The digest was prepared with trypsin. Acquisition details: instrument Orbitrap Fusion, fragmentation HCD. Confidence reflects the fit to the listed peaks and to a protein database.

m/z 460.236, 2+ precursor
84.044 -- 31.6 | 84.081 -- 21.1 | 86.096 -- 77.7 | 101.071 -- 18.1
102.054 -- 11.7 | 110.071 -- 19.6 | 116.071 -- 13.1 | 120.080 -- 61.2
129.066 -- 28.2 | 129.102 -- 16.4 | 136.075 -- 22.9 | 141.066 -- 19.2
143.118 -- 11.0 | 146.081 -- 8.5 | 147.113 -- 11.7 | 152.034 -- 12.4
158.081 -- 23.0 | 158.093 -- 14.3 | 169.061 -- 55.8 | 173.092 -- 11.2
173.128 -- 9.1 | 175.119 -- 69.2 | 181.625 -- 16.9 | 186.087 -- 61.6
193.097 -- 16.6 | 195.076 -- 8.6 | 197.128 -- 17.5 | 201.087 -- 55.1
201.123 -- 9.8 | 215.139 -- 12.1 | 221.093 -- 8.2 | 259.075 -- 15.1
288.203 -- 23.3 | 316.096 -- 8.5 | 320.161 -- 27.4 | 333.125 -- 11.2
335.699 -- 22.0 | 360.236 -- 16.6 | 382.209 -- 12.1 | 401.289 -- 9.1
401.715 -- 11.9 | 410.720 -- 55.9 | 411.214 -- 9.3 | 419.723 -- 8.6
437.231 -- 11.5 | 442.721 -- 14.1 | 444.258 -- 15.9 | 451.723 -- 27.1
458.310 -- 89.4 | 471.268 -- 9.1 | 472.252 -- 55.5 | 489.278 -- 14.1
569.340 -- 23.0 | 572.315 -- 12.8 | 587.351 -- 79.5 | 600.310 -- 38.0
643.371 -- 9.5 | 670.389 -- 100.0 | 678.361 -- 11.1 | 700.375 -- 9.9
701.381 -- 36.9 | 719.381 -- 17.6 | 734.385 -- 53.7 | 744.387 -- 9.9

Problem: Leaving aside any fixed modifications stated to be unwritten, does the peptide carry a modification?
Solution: Yes, as follows: oxidation on M3.

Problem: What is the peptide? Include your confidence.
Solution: GQM(ox)EGLLR
P(correct): 99%

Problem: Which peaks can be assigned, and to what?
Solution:
Imm-E-H2O: 84.044
Imm-L/I: 86.096
Imm-Q: 101.071
Imm-E: 102.054
a2: 158.093
b2-NH3: 169.061
y1: 175.119
b2: 186.087
y2: 288.203
b3-NH3: 316.096
b3: 333.125
y3: 401.289
p-NH3 2+: 451.723
y4: 458.310
y5-H2O: 569.340
y5: 587.351
y6-CH4SO: 670.389
y6: 734.385

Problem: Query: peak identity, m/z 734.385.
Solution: The ion at m/z 734.385 is y6, corresponding to the last 6 residues (MEGLLR), charge 1+.

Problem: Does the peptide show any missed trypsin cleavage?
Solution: Zero missed sites.

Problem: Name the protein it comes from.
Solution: Mitochondrial carnitine/acylcarnitine carrier-like protein (BOU, Q93XM7), residues 88 to 95 (not unique: other genes encoding it, 2).